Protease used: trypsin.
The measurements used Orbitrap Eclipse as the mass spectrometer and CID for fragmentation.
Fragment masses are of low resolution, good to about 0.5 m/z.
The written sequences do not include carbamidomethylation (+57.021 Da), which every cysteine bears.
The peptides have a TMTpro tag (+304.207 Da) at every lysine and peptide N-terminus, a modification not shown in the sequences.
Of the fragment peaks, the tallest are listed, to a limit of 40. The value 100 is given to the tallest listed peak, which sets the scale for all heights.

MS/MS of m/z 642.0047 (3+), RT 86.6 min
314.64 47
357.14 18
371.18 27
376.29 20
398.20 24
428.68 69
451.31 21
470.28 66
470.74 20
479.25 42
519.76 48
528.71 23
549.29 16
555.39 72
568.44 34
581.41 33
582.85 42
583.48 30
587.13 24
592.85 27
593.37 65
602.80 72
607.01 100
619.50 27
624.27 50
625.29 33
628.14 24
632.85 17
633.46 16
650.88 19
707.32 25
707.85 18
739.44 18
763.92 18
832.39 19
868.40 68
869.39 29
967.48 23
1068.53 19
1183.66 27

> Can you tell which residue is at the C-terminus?
Glutamate, E.

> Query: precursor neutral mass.
1922.992 Da, obtained as 3 × (m/z − 1.00728).

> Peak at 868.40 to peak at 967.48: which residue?
The two peaks differ by 99.08; this matches valine (V), residue mass 99.07.

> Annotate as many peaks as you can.
314.64 b3(2+), 371.18 b4(2+), 376.29 b1, 398.20 y3, 428.68 b5(2+), 479.25 b6(2+), 519.76 b7-H2O(2+), 528.71 b7(2+), 555.39 b12(3+), 593.37 b8(2+), 624.27 y5, 628.14 b3, 650.88 b9(2+), 707.32 b10(2+), 739.44 y6, 763.92 b11(2+), 832.39 b12(2+), 868.40 y7, 869.39 y7 iso1, 967.48 y8, 1068.53 y9, 1183.66 y10

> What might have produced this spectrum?
AHDIDTVEDLIHLE
Confidence: 0.99

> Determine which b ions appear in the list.
b1, b3, b4, b5, b6, b7, b8, b9, b10, b11 and b12.

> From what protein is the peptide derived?
CTP:molybdopterin cytidylyltransferase (KY5_6604c, A0A291QJ78), residues 217 to 230.

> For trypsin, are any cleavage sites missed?
There are none.

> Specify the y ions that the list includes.
y3, y5, y6, y7, y8, y9 and y10.